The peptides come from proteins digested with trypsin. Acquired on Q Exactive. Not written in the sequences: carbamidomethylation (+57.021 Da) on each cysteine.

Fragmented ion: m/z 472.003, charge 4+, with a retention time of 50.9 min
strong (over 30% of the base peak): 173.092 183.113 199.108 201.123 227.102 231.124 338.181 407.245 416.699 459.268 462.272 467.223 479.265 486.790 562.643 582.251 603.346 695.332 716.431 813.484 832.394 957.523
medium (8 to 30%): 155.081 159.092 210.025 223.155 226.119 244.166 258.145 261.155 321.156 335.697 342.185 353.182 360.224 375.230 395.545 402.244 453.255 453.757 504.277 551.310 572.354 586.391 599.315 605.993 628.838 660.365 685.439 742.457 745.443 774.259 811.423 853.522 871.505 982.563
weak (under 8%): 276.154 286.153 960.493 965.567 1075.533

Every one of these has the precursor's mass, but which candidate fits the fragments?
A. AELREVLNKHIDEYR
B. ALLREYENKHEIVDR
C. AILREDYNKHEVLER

A.

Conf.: 99%
Fragment ions: 695.332 (y5+) | 582.251 (y4+) | 338.181 (y2+) | 832.394 (y6+) | 416.699 (y6++) | 173.092 (a2+) | 467.223 (y3+) | 599.315 (b5+) | 321.156 (y2-NH3+) | 960.493 (y7+)